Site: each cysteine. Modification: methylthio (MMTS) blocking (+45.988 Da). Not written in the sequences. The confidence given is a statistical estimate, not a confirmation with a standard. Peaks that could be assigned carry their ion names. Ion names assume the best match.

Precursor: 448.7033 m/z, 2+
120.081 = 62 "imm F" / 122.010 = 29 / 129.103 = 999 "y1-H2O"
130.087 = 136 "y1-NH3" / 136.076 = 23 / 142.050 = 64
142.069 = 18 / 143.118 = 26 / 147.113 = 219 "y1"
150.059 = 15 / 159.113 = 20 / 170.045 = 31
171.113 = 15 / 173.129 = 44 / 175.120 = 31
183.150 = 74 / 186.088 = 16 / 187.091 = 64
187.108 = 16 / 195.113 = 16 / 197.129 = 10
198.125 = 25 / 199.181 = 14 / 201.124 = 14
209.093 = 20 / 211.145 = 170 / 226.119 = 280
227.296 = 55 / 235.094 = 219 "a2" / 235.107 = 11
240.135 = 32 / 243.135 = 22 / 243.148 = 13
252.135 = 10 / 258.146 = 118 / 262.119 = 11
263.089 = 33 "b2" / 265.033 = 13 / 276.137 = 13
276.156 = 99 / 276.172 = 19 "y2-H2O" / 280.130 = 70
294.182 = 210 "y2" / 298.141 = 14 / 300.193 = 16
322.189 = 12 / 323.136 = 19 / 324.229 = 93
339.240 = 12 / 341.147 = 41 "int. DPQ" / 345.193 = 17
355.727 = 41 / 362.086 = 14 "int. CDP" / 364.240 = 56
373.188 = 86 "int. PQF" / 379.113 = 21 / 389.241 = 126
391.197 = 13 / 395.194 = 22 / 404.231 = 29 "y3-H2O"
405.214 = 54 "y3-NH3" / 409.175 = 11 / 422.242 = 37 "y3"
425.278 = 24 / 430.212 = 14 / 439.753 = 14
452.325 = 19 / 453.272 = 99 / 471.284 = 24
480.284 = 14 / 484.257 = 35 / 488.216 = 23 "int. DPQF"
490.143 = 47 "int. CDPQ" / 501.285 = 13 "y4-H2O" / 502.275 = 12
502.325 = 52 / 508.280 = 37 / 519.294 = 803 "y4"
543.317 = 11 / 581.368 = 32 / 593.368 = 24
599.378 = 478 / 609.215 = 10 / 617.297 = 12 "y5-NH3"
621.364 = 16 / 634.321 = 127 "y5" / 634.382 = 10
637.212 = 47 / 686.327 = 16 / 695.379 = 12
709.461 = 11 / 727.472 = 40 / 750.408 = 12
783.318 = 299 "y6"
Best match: ICDPQFK - 99%
Monoisotopic mass: 895.3932 Da
Error: -1.3 ppm
Matched intensity: 53%
Backbone bonds with an ion: 6 of 6
Order not fixed by the main ion series: none

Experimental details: In terms of species, the sample is from Arabidopsis thaliana. Conditions of this sample: strain: Col-0; material: seedlings, 7-day-old; extract: streptavidin pull-down of biotinylated proteins, on-bead trypsin digest. enzyme=trypsin. Instrument and fragmentation method: Orbitrap Exploris 480, HCD.